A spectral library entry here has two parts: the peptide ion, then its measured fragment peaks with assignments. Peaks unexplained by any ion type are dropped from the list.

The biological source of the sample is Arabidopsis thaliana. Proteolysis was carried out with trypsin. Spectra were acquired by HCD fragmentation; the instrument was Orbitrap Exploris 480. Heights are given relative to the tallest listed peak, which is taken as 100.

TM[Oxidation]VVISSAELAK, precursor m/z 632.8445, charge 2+
(129.102 99) = y_1-H2O
(130.085 24) = y_1-NH3
(147.113 50) = y_1
(185.092 18) = b_2-CH4SO
(200.138 12) = y_2-H2O
(201.123 43) = y_2-NH3
(218.150 12) = y_2
(249.091 100) = b_2
(330.146 9) = b_3-H2O
(331.233 11) = y_3
(348.160 37) = b_3
(447.223 13) = b_4
(705.376 35) = y_7
(818.464 45) = y_8
(917.529 43) = y_9
(1016.598 46) = y_10
Chance of being right: 99%

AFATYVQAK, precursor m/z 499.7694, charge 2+
(120.080 100) = immonium F
(129.102 86) = y_1-H2O
(130.086 16) = y_1-NH3
(136.076 68) = immonium Y
(147.113 35) = y_1
(191.117 75) = a_2
(200.140 7) = y_2-H2O
(201.123 11) = y_2-NH3
(218.148 7) = y_2
(219.113 33) = b_2
(329.185 7) = y_3-NH3
(346.207 12) = y_3
(364.189 5) = int. TYV
(391.198 6) = b_4
(445.278 13) = y_4
(608.340 16) = y_5
(709.393 16) = y_6
(762.424 5) = y_7-H2O
(780.427 28) = y_7
(834.422 6) = b_8-H2O
Chance of being right: 99%

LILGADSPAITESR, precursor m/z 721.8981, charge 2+
(129.066 6) = int. GA
(143.117 15) = int. LG-CO
(171.113 23) = int. LG
(175.119 53) = y_1
(187.144 13) = int. IT-CO
(197.128 12) = int. IT-H2O
(199.180 100) = a_2
(215.139 9) = int. IT
(227.175 69) = b_2
(242.150 16) = int. LGA
(244.092 6) = int. GAD
(284.196 6) = int. ILG
(331.123 7) = int. GADS
(355.234 6) = int. ILGA
(357.176 11) = int. LGAD
(369.212 9) = int. SPAI
(387.212 6) = y_7 2+
(391.193 6) = y_3
(492.241 19) = y_4
(605.321 7) = y_5
(676.359 8) = y_6
(756.394 6) = y_7-NH3
(773.417 71) = y_7
(860.448 55) = y_8
(975.474 40) = y_9
(1046.510 23) = y_10
(1103.531 94) = y_11
(1216.617 68) = y_12
Chance of being right: 99%

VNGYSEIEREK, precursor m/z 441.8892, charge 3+
(129.102 57) = y_1-H2O
(130.086 16) = y_1-NH3
(136.076 100) = immonium Y
(147.113 21) = y_1
(186.124 7) = a_2
(197.092 11) = b_2-NH3
(214.118 10) = b_2
(258.145 4) = y_2-H2O
(335.134 17) = int. NGY
(432.253 12) = y_3
(445.731 24) = y_7 2+
(527.264 10) = y_8 2+
(528.276 4) = int. EIER
(543.289 7) = y_4-H2O
(544.277 5) = y_4-NH3
(555.774 16) = y_9 2+
(561.298 26) = y_4
(604.280 25) = y_10-NH3 2+
(612.796 12) = y_10 2+
(674.387 29) = y_5
(803.432 18) = y_6
(872.447 5) = y_7-H2O
(890.457 63) = y_7
(1053.528 6) = y_8
Chance of being right: 99%